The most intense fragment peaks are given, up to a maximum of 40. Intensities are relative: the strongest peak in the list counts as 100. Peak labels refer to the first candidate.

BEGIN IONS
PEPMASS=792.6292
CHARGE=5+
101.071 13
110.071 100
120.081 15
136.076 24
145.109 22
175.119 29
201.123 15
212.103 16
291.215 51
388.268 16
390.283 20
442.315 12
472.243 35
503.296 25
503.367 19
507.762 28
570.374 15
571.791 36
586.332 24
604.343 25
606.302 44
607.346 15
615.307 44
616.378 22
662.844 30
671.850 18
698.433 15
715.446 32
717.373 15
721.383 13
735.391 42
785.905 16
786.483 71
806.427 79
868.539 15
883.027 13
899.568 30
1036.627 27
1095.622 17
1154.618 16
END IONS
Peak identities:
175.12: y1
616.38: y5
715.45: y6
786.48: y7
899.57: y8
1036.63: y9
883.03: y14²⁺
1095.62: y18²⁺
503.30: b4
604.34: b5
806.43: b7
472.24: b8²⁺
507.76: b9²⁺
571.79: b10²⁺
615.31: b11²⁺
671.85: b12²⁺
721.38: b13²⁺
785.91: b14²⁺
586.33: b5-H2O
717.37: b6-H2O
606.30: b11-H2O²⁺
662.84: b12-H2O²⁺
201.12: int SL
212.10: int PN
101.07: imm(Q)
110.07: imm(H)
145.11: cleaved tag
Best candidate: (+144.10)-SSLATMAHAQSLVEAQPNVDK(+144.10)LVEDHLAVQSLIR
Confidence: 0.99
Mods: an iTRAQ 4-plex tag on the N-terminus and an iTRAQ 4-plex tag on K21
Chemical formula: C166[13C]6H288N48[15N]2O54S
Theoretical neutral mass: 3958.1190 Da
Protein: 2-oxoglutarate dehydrogenase complex component E1 (Ogdh, Q60597)
Measured neutral mass: 3958.110 Da

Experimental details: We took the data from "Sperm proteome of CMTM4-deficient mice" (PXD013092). The sample under study is from Mus musculus. The sample: material: sperm; itraq mix: Cmtm4 knockout and wild type. enzyme=trypsin. Acquisition was done on Q Exactive.